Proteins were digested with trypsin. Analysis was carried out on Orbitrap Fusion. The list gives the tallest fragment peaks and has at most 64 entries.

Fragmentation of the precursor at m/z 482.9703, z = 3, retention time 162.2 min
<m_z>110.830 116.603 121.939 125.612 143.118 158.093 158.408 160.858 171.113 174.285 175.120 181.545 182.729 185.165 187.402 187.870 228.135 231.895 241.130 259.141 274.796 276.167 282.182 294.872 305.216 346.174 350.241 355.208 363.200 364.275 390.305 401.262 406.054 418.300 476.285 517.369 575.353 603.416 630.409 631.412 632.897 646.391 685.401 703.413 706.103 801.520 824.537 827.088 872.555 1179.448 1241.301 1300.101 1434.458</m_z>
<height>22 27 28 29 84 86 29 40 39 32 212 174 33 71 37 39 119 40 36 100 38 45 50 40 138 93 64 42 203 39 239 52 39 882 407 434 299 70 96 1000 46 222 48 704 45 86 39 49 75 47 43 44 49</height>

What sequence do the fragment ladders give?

With a charge of 3+, the precursor at m/z 482.9703 amounts to 1445.889 Da as a neutral molecule.

y series | from C-terminus | start H2O + H+ (19.018):
y1 175.120: +156.102 = R
y2 276.167: +101.047 = T
y3 363.200: +87.033 = S
y4 476.285: +113.085 = L/I
y5 575.353: +99.068 = V
y6 646.391: +71.038 = A
y7 703.413: +57.022 = G
MH+ exceeds the last y ion by 743.48, corresponding to an unread stretch

From the N-terminus, the b series, with one proton (1.007) as its origin:
b1 418.300: +417.293 = L/I with the terminal +304.21
b2 517.369: +99.069 = V
b3 631.412: +114.043 = N
b5 801.520: +170.108 = a gap that fits A + V, or G + L/I (order open)
b6 872.555: +71.035 = A

From b 631.412, y 703.413 and the neutral mass: 113.08 = L/I

Spectrum assigned to [+304.2071]-IVNIGAVLSTR (calc. 1445.889 Da). Note that the steps do not separate L from I.

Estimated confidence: 0.99
Peak identities: 175.120: y1, 276.167: y2, 363.200: y3, 476.285: y4, 575.353: y5, 646.391: y6, 703.413: y7, 418.300: b1, 517.369: b2, 631.412: b3, 801.520: b5, 872.555: b6, 158.093: y1-NH3, 259.141: y2-NH3, 346.174: y3-NH3, 685.401: y7-H2O, 390.305: a1, 603.416: a3, 143.118: internal-IG-CO, 171.113: internal-IG, 228.135: internal-NI, 305.216: cleaved tag